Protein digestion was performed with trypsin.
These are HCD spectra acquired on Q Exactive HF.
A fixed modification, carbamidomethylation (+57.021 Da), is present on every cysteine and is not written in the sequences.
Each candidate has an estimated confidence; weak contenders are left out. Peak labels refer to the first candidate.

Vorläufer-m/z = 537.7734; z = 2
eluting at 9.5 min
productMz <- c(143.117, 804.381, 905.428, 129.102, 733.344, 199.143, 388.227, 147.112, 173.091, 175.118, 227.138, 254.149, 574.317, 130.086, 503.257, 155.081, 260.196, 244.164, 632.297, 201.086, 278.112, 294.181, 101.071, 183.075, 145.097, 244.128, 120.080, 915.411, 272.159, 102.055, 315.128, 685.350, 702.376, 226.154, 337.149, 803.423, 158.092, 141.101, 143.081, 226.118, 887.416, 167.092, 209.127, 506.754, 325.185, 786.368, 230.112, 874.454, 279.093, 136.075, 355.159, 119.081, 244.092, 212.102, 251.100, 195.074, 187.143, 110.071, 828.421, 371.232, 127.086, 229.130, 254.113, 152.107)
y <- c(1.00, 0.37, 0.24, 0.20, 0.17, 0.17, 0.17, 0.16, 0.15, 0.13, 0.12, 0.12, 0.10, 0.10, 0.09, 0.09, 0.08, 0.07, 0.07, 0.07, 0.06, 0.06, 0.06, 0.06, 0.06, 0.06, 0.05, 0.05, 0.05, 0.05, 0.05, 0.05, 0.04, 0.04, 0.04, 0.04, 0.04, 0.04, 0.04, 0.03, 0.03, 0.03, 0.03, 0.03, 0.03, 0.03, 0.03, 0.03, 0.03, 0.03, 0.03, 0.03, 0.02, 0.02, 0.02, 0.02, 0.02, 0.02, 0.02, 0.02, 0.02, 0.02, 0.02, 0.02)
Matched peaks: 101.07 Q immonium, 102.06 a(1), 129.10 y(1)-H2O, 130.09 y(1)-NH3, 147.11 y(1), 173.09 a(2), 183.08 b(2)-H2O, 201.09 b(2), 244.13 a(3), 254.11 b(3)-H2O, 260.20 y(2), 355.16 b(4)-H2O, 574.32 y(5), 685.35 y(6)-NH3, 702.38 y(6), 803.42 y(7), 874.45 y(8)
First choice: EAATQADQLK
Posterior probability: 0.99
Calculated monoisotopic mass: 1073.5353 Da
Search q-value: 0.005
Observed mass: 1073.532 Da
Order not fixed by the main ion series: E1-A2, A6-Q8